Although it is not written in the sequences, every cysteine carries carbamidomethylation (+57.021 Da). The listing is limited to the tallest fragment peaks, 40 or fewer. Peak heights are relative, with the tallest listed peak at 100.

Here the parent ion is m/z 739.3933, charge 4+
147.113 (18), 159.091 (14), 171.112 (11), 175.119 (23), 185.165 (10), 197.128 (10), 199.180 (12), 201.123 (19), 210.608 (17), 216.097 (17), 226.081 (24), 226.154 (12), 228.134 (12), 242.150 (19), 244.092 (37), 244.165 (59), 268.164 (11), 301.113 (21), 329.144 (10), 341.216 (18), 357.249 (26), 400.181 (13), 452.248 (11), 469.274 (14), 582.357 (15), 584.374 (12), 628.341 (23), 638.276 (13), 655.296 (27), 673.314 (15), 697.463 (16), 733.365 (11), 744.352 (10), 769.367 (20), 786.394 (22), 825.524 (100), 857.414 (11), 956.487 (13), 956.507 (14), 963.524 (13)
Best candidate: NEGVSSVLLGASSAEQLMENIGAIQVLPK, 0.90
Modifications: none; Molecular formula: C127H216N34O44S; Precursor mass error: +0.4 ppm; Stretches of unproven order: N1-E2, S5-V7, L9-G10, A11-I21, G22-A23, Q25-V26
Ions assigned:
m/z 147.113: y1
m/z 244.165: y2
m/z 357.249: y3
m/z 584.374: y5
m/z 697.463: y6
m/z 825.524: y8
m/z 244.092: b2
m/z 301.113: b3
m/z 400.181: b4
m/z 673.314: b7
m/z 786.394: b8
m/z 956.507: b10
m/z 226.154: y2-H2O
m/z 226.081: b2-H2O
m/z 655.296: b7-H2O
m/z 769.367: b8-NH3
m/z 216.097: a2
m/z 171.112: int(LG)
m/z 228.134: int(NI)
m/z 242.150: int(QL)
m/z 329.144: int(AEQ)
m/z 341.216: int(IQV)

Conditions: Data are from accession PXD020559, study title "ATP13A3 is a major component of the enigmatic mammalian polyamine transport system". The sample comes from Cricetulus griseus. Conditions of this sample: strain: CHO cells; material: cells; extract: membrane fraction. The peptides come from proteins digested with trypsin. MS instrument: Q Exactive HF. Processing: isotope clusters collapsed and converted to charge 1; other peaks left as measured.